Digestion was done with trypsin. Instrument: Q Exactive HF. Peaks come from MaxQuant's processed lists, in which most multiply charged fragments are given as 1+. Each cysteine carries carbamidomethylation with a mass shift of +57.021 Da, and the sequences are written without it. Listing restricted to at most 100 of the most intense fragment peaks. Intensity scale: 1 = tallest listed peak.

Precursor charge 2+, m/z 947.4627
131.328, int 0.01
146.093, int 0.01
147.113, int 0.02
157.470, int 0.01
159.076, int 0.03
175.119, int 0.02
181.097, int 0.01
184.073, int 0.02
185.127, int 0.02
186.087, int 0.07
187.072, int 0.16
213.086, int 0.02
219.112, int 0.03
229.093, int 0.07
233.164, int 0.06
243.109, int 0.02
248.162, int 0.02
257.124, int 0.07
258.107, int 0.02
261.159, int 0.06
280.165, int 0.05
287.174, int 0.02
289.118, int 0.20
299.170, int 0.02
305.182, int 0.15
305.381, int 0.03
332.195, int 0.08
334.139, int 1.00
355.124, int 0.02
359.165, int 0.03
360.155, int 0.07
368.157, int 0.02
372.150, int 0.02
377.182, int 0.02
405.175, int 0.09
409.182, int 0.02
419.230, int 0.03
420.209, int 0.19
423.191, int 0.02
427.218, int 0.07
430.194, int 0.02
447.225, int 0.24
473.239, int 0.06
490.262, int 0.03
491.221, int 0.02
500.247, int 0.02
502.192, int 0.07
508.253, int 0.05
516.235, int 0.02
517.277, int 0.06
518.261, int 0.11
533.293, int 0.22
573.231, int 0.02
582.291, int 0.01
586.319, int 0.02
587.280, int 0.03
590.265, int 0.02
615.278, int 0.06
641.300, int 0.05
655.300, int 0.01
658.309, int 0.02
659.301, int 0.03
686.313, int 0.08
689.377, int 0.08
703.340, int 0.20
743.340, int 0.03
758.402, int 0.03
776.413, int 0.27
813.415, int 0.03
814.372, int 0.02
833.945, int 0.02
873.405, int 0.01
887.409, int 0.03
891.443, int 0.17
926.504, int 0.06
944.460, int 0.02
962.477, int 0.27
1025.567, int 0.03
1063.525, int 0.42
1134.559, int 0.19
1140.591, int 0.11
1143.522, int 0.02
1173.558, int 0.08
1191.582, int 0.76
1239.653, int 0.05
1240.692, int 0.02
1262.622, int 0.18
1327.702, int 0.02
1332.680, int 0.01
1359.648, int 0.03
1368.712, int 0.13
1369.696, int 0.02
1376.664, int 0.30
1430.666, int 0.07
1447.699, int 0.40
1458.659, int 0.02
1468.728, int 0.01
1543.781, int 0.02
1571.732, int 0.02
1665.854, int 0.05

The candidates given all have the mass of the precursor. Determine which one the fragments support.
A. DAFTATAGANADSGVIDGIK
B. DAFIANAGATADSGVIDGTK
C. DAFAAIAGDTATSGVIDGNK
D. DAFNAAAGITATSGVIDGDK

Candidate B. b and y ions matched to peaks: 3 for A, 20 for B, 5 for C and 8 for D.

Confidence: secure
Marked peaks:
y1+: 147.11
y2+: 248.16
y3+: 305.18
y4+: 420.21
y5+: 533.29
y7+: 689.38
y8+: 776.41
y9+: 891.44
y10+: 962.48
y11+: 1063.53
y12+: 1134.56
y13+: 1191.58
y14+: 1262.62
y15+: 1376.66
y16+: 1447.70
b2+: 187.07
b3+: 334.14
b4+: 447.23
b5+: 518.26
b7+: 703.34
y3-H2O+: 287.17
y8-H2O+: 758.40
y10-H2O+: 944.46
y15-NH3+: 1359.65
y16-NH3+: 1430.67
b5-H2O+: 500.25
b6-NH3+: 615.28
b7-NH3+: 686.31
b8-NH3+: 743.34
b9-NH3+: 814.37
b17-H2O+: 1571.73
a2+: 159.08
a4+: 419.23
a5+: 490.26
int(IA): 185.13
int(AN): 186.09
int(AF): 219.11
int(FI-CO): 233.16
int(NAG): 243.11
int(ANA): 257.12
int(FI): 261.16
int(IAN): 299.17
int(AFI): 332.20